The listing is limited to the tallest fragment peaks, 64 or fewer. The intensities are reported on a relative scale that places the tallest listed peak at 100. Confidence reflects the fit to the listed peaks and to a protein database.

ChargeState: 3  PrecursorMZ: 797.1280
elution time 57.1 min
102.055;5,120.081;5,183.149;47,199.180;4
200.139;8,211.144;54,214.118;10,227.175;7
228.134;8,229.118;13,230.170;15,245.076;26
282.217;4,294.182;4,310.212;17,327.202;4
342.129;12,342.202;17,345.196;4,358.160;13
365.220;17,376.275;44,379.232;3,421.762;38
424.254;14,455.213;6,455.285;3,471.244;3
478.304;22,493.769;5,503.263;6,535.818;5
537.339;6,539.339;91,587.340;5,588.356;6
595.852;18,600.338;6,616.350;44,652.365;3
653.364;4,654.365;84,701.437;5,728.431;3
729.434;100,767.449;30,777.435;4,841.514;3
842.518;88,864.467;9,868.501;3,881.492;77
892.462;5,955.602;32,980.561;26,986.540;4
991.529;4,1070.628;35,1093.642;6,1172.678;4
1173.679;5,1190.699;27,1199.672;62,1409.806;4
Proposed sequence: [+229.1629]-DTGLLLLDEPLVNLDYK[+229.1629]
Match probability: 99%
Mods: a TMT 6/10/11-plex tag on the N-terminus and a TMT 6/10/11-plex tag on K17; Calculated mass: 2388.3558 Da; Mass error: +2.7 ppm; Bonds covered: 15 of 16; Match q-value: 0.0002; Protein match: ABC transporter (DQK91_16805, A0A6P1ZCE5); Position in protein: 149-165; Taxon: Oceanidesulfovibrio marinus
Interpreted peaks: {"immonium E": 102.055, "int PL-CO": 183.149, "int LL-CO": 199.180, "int NL-CO": 200.139, "int PL": 211.144, "int VN": 214.118, "int LL": 227.175, "int NL": 228.134, "int LD": 229.118, "tag ion": 230.170, "int DE": 245.076, "int PLV": 310.212, "int LVN": 327.202, "int DEP": 342.129, "int LLD": 342.202, "b1": 345.196, "int LDE": 358.160, "y1": 376.275, "int PLVN": 424.254, "int LDEP": 455.213, "int LLLD": 455.285, "int LLDE": 471.244, "b3": 503.263, "int PLVNL": 537.339, "y2": 539.339, "y8-NH3^2+": 587.340, "a4": 588.356, "y8^2+": 595.852, "b4": 616.350, "int PLVNLD": 652.365, "y3": 654.365, "a5": 701.437, "b5": 729.434, "y4": 767.449, "b6": 842.518, "y5-NH3": 864.467, "y5": 881.492, "b7": 955.602, "y6": 980.561, "b8": 1070.628, "y7": 1093.642, "y8-H2O": 1172.678, "y8-NH3": 1173.679, "y8": 1190.699, "b9": 1199.672, "b11": 1409.806}

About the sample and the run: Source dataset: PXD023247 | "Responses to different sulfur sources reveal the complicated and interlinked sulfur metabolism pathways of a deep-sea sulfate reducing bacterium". The biological source of the sample is Oceanidesulfovibrio marinus. Experimental condition: run type: fraction series; strain: CS1; material: cells. Enzymatic digestion was performed using trypsin. Run on Q Exactive Plus, fragmented with HCD.